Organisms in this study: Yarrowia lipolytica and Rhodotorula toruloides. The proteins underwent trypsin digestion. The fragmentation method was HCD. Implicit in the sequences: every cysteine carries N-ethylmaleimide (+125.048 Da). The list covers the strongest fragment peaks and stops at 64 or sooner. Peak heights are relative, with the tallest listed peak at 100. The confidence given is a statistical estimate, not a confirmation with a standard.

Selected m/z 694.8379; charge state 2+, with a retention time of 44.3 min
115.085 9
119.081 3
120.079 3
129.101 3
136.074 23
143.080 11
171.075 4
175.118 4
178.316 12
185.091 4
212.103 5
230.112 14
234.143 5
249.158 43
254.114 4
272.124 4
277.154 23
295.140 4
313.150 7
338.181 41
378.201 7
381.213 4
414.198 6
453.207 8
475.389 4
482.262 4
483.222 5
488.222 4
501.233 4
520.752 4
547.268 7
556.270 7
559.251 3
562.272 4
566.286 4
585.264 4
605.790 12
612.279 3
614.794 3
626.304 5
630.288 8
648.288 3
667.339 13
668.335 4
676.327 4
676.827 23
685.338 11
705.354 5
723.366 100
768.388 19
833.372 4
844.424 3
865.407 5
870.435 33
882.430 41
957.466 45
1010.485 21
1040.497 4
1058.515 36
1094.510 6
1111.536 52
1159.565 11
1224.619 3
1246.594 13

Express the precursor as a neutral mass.
1387.661 Da, the result of (m/z minus 1.00728) times 2.

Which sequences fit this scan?
AASTTSFPGSTFSK
Assignment confidence: 99%

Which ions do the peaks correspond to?
115.085,a2
120.079,imm(F)
129.101,y1-H2O
143.080,b2
212.103,b3-H2O
230.112,b3
234.143,y2
313.150,b4-H2O
381.213,y3
414.198,b5-H2O
482.262,y4
501.233,b6-H2O
520.752,y10-H2O++
614.794,y12-H2O++
705.354,y7-H2O
723.366,y7
870.435,y8
957.466,y9
1040.497,y10-H2O
1058.515,y10
1159.565,y11
1246.594,y12

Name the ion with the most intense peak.
The ion observed at m/z 723.366 is y7. It represents the last 7 residues (PGSTFSK), charge 1+.